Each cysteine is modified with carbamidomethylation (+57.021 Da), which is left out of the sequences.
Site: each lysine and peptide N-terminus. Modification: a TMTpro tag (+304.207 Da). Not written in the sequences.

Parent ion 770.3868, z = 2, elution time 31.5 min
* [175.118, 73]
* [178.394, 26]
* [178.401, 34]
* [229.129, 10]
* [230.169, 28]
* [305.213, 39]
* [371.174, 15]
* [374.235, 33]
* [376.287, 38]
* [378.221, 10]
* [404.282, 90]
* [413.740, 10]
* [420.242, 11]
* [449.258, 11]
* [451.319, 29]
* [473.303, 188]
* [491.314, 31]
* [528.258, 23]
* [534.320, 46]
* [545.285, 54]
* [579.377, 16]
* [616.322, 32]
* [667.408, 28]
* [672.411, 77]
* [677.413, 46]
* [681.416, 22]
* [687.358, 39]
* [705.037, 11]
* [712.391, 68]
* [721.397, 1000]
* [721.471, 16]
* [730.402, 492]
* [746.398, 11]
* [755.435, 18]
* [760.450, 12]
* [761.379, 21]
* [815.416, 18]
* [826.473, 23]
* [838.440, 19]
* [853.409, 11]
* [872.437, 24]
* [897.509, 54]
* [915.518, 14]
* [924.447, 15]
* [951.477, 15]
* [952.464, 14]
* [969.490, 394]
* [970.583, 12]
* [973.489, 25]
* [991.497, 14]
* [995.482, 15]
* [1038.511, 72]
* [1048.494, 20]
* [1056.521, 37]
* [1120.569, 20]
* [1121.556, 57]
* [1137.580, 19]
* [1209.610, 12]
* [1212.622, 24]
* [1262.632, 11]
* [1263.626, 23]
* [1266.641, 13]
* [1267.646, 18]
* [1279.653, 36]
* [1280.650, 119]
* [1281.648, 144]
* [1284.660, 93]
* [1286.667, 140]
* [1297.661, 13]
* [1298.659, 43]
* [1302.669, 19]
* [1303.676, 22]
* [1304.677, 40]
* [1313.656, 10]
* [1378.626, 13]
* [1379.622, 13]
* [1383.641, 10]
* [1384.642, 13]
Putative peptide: VS[+79.9663]PGQAAPAMAR
Confidence: 0.99
Precursor error: -0.7 ppm
Bonds covered: 8 of 11
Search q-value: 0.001
Protein: Tonsoku-like protein (TONSL, Q96HA7)
Protein positions: 718-729
Order not fixed by the main ion series: P8-A11
What each peak is: 175.118: y(1), 229.129: y(2)-NH3, 305.213: tag ion, 371.174: internal-APAM, 376.287: a(1), 404.282: b(1), 473.303: b(2)-H3PO4, 528.258: y(5)-NH3, 545.285: y(5), 616.322: y(6), 687.358: y(7), 721.397: prec-H3PO4++, 755.435: b(5)-H3PO4, 761.379: prec-H2O++, 815.416: y(8), 826.473: b(6)-H3PO4, 853.409: b(5), 872.437: y(9), 897.509: b(7)-H3PO4, 924.447: b(6), 952.464: y(10)-NH3, 969.490: y(10), 995.482: b(7), 1038.511: y(11)-H3PO4

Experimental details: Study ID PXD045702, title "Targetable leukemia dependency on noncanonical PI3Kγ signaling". The analysed material came from Homo sapiens. Conditions of this sample: extract: phosphopeptide enrichment (Fe-NTA). The proteins had been digested by trypsin. Acquired on Orbitrap Fusion Lumos with HCD.